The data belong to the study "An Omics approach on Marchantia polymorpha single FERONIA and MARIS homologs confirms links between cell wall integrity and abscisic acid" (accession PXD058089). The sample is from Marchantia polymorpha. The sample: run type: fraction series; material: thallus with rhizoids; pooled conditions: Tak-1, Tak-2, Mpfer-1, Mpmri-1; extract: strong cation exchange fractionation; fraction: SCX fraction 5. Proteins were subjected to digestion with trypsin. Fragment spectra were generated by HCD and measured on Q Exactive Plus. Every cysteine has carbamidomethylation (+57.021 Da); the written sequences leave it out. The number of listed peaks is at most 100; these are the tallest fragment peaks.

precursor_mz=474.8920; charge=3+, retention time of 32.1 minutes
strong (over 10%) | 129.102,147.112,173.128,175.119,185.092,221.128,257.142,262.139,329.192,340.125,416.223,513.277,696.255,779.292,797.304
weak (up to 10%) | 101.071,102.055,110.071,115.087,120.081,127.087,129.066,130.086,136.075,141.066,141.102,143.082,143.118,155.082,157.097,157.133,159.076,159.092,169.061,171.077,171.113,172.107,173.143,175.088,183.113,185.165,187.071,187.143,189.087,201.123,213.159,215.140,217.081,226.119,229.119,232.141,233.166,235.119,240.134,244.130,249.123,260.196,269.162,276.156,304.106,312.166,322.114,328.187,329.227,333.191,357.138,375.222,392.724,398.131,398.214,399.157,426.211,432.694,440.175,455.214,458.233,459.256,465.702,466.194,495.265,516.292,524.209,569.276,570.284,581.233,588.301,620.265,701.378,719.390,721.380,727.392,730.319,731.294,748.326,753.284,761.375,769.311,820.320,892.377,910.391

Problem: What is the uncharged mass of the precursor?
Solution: Mass (neutral) 1421.654 Da, computed as (m/z − 1.00728) × 3.

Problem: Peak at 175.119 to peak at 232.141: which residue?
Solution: The two peaks differ by 57.022; this matches glycine (G), residue mass 57.021.

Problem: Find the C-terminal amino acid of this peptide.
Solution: Arginine (R)

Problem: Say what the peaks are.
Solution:
mz,ion
513.277,y5
257.142,y5^2+
329.192,y3
779.292,b8-H2O
797.304,b8
416.223,y4
340.125,b3
696.255,b7
175.119,y1
185.092,internal PS
312.166,y3-NH3
157.097,internal PS-CO
322.114,b3-H2O
495.265,y5-H2O
110.071,immonium H
187.143,internal TL-CO
357.138,internal PSGD
769.311,a8
232.141,y2
581.233,b6
215.140,internal TL
217.081,internal DT
127.087,internal PG-CO
399.157,b8^2+
892.377,b9-H2O
189.087,internal DT-CO
155.082,internal PG
398.214,y4-H2O
910.391,b9
235.119,internal HP
524.209,b5

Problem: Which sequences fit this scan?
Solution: DSHPSGDTLPSPGR
Estimated probability: 99%

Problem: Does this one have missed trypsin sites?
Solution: It has none.